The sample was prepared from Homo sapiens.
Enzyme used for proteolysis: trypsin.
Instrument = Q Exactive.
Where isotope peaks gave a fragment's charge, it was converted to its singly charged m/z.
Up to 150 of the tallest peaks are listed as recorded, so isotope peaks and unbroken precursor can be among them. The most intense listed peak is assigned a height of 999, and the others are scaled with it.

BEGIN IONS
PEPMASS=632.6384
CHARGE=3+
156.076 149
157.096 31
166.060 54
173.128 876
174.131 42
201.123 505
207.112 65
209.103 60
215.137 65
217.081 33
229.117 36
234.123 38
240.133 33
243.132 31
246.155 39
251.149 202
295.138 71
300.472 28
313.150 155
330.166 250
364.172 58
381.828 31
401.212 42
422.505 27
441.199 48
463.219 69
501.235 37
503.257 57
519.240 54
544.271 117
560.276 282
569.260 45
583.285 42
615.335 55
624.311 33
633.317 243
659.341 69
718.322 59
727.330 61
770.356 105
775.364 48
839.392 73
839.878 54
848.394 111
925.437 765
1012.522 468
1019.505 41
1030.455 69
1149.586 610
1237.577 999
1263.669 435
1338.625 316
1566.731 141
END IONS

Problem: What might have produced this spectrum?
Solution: SLELDTPSQPVNNHHAH (confident, 99%)

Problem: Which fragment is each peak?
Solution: 156.076 = y1+; 173.128 = a2+; 174.131 = a2+ 13C; 201.123 = b2+; 209.103 = y2-H2O+; 215.137 = int. LE-CO; 217.081 = int. DT; 229.117 = int. LD; 243.132 = int. LE; 295.138 = int. PSQ-H2O; 313.150 = int. PSQ; 330.166 = b3+; 364.172 = y3+; 463.219 = y8++; 501.235 = y4+; 718.322 = y13-H2O++; 727.330 = y13++; 775.364 = y14-NH3++; 839.392 = y15-H2O++; 839.878 = y15-NH3++; 848.394 = y15++; 925.437 = y8+; 1149.586 = b11-H2O+; 1237.577 = y11+; 1338.625 = y12+; 1566.731 = y14+

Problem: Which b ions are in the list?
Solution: b2 and b3.

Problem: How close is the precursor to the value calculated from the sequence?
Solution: Error +0.6 ppm vs. calculated m/z 632.6380.